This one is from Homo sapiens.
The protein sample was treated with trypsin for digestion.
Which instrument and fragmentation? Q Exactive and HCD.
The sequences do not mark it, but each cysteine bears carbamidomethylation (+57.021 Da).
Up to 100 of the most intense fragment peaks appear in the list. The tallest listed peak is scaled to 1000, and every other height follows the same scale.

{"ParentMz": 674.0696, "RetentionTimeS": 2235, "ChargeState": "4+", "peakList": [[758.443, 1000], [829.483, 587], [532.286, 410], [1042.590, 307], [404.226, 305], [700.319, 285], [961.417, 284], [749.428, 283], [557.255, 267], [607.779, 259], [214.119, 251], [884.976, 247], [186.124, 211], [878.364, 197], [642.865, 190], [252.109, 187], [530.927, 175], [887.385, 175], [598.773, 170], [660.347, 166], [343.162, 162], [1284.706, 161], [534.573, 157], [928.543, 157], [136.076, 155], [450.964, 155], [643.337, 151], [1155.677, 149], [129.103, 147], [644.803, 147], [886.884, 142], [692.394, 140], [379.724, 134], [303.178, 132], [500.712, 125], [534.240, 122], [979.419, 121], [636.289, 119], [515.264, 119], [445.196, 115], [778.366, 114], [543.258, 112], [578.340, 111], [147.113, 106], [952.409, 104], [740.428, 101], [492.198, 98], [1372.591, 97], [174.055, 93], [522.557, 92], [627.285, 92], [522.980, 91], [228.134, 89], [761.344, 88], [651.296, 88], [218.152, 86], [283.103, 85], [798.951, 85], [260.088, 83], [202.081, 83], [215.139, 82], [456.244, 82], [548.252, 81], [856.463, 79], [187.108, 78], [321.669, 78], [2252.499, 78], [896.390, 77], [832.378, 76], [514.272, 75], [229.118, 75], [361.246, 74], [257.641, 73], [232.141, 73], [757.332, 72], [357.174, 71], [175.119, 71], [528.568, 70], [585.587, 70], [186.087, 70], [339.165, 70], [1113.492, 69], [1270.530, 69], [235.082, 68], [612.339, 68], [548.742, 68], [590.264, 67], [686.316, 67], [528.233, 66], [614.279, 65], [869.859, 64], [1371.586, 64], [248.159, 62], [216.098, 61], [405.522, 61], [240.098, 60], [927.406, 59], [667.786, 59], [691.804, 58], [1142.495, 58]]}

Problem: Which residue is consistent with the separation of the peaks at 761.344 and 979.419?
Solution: Measured gap 218.075 versus residue mass 218.069: a match to tryptophan (W) with dioxidation.

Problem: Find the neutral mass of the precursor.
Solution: 2692.249 Da, the result of (m/z minus 1.00728) times 4.

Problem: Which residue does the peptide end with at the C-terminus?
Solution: It is arginine (R).

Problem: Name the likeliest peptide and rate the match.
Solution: SRTEAESW[+31.9898]YQTKYEELQQTAGR
Certainty: fairly high
Other possibilities: none close

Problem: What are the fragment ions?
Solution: 136.076 Imm-Y; 175.119 y1; 232.141 y2; 257.641 y5-H2O(2+); 303.178 y3; 321.669 y6-H2O(2+); 404.226 y4; 514.272 y5-H2O; 515.264 y5-NH3; 532.286 y5; 660.347 y6; 761.344 b7; 887.385 b14-H2O(2+); 896.390 b14(2+); 952.409 b15-NH3(2+); 979.419 b8; 1270.530 b10; 1371.586 b11; 1372.591 b11 13C

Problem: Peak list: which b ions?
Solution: b7, b8, b10, b11 and b14.

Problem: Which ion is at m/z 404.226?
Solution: It is y4 at m/z 404.226: the last 4 residues (TAGR), charge 1+.

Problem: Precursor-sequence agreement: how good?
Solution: Referenced to the computed m/z of 674.0664, the error is +4.7 ppm.

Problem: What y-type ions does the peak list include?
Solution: y1, y2, y3, y4, y5 and y6.